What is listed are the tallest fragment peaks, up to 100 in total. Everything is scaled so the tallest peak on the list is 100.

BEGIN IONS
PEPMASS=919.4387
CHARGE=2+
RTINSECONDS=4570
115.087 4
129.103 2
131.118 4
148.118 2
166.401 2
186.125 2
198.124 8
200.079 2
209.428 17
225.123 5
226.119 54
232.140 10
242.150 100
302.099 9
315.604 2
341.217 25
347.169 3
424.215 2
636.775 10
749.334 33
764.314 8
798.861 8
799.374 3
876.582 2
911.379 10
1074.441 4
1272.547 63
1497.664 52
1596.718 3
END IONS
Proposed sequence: LQVPQPTYFGSGTDDGR, 99%
Molecular formula: C80H120N22O28; Precursor mass error: -0.8 ppm; Explained intensity: 89%; Bond coverage: 8 of 16; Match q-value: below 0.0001; Species: Liquorilactobacillus hordei; Neutral mass: 1836.863 Da; Residues the ladder does not order: L1-Q2, P4-Q5, P6-T7, G10-D14, G16-R17
Annotation: int(PQ-CO) = 198.124, b(2)-NH3 = 225.123, int(PQ) = 226.119, y(2) = 232.140, b(2) = 242.150, b(3) = 341.217, y(3) = 347.169, int(PQPT) = 424.215, y(12)++ = 636.775, y(14)++ = 749.334, y(8) = 764.314, y(15)++ = 798.861, y(9) = 911.379, y(10) = 1074.441, y(12) = 1272.547, y(14) = 1497.664, y(15) = 1596.718

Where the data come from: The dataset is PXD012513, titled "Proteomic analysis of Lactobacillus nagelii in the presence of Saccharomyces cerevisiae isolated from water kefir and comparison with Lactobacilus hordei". Sample conditions: organism: Liquorilactobacillus hordei; strain: TMW 1.1822; material: whole culture cells; treatment: none (single culture); time: 10 hour; medium: water kefir medium. Digestion protease: trypsin. Instrument: Q Exactive HF, HCD.